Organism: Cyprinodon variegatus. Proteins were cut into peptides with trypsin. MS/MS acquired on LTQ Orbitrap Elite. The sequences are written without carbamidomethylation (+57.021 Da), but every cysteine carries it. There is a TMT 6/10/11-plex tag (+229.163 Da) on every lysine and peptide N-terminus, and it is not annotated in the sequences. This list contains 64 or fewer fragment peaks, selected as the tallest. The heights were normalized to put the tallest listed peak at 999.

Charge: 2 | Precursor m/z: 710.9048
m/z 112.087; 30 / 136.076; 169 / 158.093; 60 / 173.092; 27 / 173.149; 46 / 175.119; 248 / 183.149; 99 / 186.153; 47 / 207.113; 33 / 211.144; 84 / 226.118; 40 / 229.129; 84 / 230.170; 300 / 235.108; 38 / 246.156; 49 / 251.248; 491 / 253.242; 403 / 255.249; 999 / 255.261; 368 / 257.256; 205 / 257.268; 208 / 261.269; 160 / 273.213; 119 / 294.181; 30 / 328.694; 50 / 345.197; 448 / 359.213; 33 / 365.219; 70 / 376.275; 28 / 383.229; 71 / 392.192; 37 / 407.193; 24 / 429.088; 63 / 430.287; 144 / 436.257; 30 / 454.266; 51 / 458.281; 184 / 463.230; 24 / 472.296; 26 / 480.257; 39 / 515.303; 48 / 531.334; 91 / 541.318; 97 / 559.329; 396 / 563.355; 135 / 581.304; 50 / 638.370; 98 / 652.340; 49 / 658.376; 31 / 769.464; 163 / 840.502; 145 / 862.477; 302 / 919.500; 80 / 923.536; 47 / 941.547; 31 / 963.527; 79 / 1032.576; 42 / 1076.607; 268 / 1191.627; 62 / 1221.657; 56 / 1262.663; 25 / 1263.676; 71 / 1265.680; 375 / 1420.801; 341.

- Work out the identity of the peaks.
  175.12 = y1 +R, 246.16 = y2 +A, 480.26 = y4 +AY, 581.30 = y5 +T, 652.34 = y6 +A, 862.48 = y8 +PL, 963.53 = y9 +T, 1076.61 = y10 +L, 345.20 = b1 +D, 458.28 = b2 +L, 559.33 = b3 +T, 769.46 = b5 +PL, 840.50 = b6 +A, 941.55 = b7 +T, 158.09 = y1-NH3, 229.13 = y2-NH3, 392.19 = y3-NH3, 463.23 = y4-NH3, 541.32 = b3-H2O, 638.37 = b4-H2O, 923.54 = b7-H2O, 430.29 = a2, 531.33 = a3, 1420.80 = parent, 383.23 = int. TPLA, 407.19 = int. ATAY, 454.27 = int. PLATA, 112.09 = immonium R-NH3, 136.08 = immonium Y, 230.17 = intact tag

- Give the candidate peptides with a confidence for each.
  DLTPLATAYAR, probability 0.99

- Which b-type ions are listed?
  b1, b2, b3, b5, b6 and b7.

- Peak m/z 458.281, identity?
  The peak at m/z 458.281 is b2: the first 2 residues (DL), charge 1+.

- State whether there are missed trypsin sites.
  Missed sites: 0.